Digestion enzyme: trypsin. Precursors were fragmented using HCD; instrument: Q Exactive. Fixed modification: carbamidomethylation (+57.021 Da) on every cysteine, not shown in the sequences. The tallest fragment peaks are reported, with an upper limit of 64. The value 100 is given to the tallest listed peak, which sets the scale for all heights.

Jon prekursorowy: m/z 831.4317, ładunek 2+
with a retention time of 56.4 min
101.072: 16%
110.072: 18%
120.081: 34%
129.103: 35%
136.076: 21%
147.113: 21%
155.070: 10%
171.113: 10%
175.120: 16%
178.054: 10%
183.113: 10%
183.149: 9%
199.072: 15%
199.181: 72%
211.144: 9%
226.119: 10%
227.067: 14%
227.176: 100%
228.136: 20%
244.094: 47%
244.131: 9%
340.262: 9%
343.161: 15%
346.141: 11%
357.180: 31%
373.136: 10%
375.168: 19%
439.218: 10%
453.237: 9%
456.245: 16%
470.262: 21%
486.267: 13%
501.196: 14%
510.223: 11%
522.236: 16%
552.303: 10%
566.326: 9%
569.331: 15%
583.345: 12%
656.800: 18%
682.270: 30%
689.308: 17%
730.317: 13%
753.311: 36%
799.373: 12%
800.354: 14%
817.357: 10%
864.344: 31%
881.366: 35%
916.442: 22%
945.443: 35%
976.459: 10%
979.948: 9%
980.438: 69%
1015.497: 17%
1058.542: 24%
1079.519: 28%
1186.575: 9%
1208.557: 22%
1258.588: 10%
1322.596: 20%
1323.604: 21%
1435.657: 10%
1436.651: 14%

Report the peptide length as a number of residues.
Residue count: 15.

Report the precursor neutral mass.
(m/z − 1.00728) × 2 = 1660.849 Da.

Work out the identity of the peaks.
y1 147.113
y4 510.223
y6 682.270
y7 753.311
y8 881.366
y9 980.438
y10 1079.519
y11 1208.557
y12 1322.596
b2 227.176
b3 340.262
b5 583.345
y1-H2O 129.103
y2-H2O 244.131
y7-CH4SO 689.308
y8-NH3 864.344
y9-CH4SO 916.442
y12-CH4SO 1258.588
b5-NH3 566.326
a2 199.181
internal-LN 228.136
internal-NE 244.094
internal-NEV 343.161
internal-LNE 357.180
internal-LNEV 456.245
internal-LLNE 470.262
immonium Q 101.072
y12 M+1 1323.604

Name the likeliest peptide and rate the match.
ILLNEVVQAGDM[Oxidation]TDK (very strong)

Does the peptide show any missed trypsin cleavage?
No missed sites.

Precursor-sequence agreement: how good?
By calculation the m/z is 831.4244, which means an error of +8.8 ppm.

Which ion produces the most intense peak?
m/z 227.176 is identified as b2, representing the first 2 residues (IL), charge 1+.

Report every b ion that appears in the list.
b2, b3 and b5.